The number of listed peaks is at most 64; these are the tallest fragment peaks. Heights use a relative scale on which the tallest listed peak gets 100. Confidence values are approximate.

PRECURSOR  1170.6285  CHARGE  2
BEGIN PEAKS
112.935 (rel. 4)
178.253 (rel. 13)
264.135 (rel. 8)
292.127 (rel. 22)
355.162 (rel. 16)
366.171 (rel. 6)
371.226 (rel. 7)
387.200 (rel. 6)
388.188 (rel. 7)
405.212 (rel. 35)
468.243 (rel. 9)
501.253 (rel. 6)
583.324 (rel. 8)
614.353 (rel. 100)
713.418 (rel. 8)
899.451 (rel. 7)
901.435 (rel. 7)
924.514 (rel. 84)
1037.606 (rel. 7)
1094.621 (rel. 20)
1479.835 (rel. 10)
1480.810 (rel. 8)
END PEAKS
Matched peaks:
y5: 614.353
y6: 713.418
y8: 924.514
y9: 1037.606
y10: 1094.621
y14: 1479.835
b2: 292.127
b3: 405.212
y3-H2O: 371.226
b3-H2O: 387.200
b3-NH3: 388.188
b8-NH3: 901.435
a2: 264.135
int. PQE: 355.162
int. PQEL: 468.243
Match: QYLITQNGSIQGLPNVPQELK
Conf.: fairly confident
Lower-ranked matches: none
PTMs: none; Calculated monoisotopic mass: 2339.2485 Da; Precursor error: -2.6 ppm; Backbone bonds with an ion: 8 of 20; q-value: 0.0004

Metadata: Experimental condition: organism: Saccharomyces cerevisiae. The sample was digested using trypsin. Fragmentation technique: HCD.